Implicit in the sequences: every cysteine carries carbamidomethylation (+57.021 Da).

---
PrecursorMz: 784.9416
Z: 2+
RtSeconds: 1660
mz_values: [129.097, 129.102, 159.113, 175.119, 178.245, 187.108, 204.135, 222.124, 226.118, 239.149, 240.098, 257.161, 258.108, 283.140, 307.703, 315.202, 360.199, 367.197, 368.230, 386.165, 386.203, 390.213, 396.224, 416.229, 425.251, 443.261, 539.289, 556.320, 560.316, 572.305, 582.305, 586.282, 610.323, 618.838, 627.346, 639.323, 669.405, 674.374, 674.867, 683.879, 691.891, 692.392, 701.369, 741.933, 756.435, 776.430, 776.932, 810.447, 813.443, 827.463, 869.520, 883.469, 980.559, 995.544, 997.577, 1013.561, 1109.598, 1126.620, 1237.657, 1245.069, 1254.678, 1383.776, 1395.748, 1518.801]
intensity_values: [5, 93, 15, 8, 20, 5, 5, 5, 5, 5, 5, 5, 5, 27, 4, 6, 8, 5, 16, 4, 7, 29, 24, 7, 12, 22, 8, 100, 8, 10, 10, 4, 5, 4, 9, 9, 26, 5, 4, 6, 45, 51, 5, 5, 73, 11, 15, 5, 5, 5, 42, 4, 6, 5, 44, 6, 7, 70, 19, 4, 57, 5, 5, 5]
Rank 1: SVKQEQLSIPVNAR
Conf.: medium
Other candidates: SVKQEQISIPVNAR - very low
Matched peaks under the best match: 175.119 (y1); 360.199 (y3); 556.320 (y5); 669.405 (y6); 756.435 (y7); 869.520 (y8); 997.577 (y9); 1126.620 (y10); 1254.678 (y11); 691.891 (y12^2); 187.108 (b2); 315.202 (b3); 443.261 (b4); 572.305 (b5); 813.443 (b7); 1013.561 (b9); 539.289 (y5-NH3); 980.559 (y9-NH3); 1109.598 (y10-NH3); 1237.657 (y11-NH3); 618.838 (y11-H2O^2); 425.251 (b4-H2O); 995.544 (b9-H2O); 159.113 (a2); 776.430 (p-NH3^2); 240.098 (internal-QE-H2O); 257.161 (internal-KQ); 258.108 (internal-QE); 386.165 (internal-QEQ); 386.203 (internal-KQE); 692.392 (y12^2 iso1); 776.932 (p-NH3^2 iso1)

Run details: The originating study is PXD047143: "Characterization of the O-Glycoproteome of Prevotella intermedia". Organism(s): Prevotella intermedia ATCC 25611 = DSM 20706. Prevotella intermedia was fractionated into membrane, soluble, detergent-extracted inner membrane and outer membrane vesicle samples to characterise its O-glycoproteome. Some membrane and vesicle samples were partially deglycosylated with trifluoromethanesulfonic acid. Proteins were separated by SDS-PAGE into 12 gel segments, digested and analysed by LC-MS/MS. Sample conditions: strain: ATCC 25611. Digestion: trypsin. Recorded on Orbitrap Fusion Lumos.